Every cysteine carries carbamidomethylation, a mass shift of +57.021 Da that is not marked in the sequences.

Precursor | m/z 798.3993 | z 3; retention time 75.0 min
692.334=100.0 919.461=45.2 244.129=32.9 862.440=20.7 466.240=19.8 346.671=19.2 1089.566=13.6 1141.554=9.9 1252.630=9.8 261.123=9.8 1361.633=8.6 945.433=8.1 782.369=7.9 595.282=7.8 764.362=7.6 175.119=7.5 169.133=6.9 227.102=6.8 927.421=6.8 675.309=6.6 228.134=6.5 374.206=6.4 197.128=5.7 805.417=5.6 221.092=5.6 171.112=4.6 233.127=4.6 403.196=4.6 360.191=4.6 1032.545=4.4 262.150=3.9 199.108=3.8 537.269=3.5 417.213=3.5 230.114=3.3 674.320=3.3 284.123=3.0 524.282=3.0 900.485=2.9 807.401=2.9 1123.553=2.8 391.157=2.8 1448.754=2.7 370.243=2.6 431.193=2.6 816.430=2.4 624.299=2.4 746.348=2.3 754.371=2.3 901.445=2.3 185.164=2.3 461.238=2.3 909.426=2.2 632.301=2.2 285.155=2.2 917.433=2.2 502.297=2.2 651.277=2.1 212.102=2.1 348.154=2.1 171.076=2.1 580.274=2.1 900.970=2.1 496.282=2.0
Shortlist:
#1 YGTSPYIYPVYGLGGLPEGFSR | 99%
Modifications: none
Formula: C114H161N25O32
Theoretical neutral mass: 2392.1739 Da
Precursor mass error: +0.9 ppm
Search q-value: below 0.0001
From protein: Rab GDP dissociation inhibitor (PTTT1_LOCUS21044, A0A8J9S678)
Position in protein: 221-242
Order not shown by the fragments: Y1-G2, T3-I7, P9-V10, G19-F20
Peak assignments: 169.133 (internal PV-CO), 171.112 (internal GL), 175.119 (y1), 197.128 (internal PV), 199.108 (internal PE-CO), 221.092 (b2), 227.102 (internal PE), 228.134 (internal GLG), 233.127 (internal PY-CO), 261.123 (internal PY), 262.150 (y2), 284.123 (internal PEG), 285.155 (internal GLGG), 346.671 (y6++), 348.154 (internal SPY), 360.191 (internal YPV), 374.206 (internal PYI), 391.157 (b4-H2O), 417.213 (internal PVYG), 431.193 (internal PEGF), 461.238 (internal SPYI), 466.240 (y4), 537.269 (internal PYIY), 595.282 (y5), 651.277 (b6-H2O), 674.320 (y6-H2O), 675.309 (y6-NH3), 692.334 (y6), 754.371 (a7), 764.362 (b7-H2O), 782.369 (b7), 805.417 (y7), 862.440 (y8), 901.445 (y9-H2O), 917.433 (a8), 919.461 (y9), 927.421 (b8-H2O), 945.433 (b8), 1032.545 (y10), 1089.566 (y11), 1123.553 (b10-H2O), 1141.554 (b10), 1252.630 (y12), 1361.633 (b12), 1448.754 (y14)

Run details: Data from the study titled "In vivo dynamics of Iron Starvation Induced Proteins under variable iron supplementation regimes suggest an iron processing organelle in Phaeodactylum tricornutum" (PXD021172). The sample is from Phaeodactylum tricornutum. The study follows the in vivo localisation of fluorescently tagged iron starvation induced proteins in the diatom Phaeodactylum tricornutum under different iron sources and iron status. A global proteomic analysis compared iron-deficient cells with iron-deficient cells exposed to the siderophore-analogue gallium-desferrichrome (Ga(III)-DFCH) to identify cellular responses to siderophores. Proteins were cut into peptides with trypsin. MS instrument: Q Exactive Plus.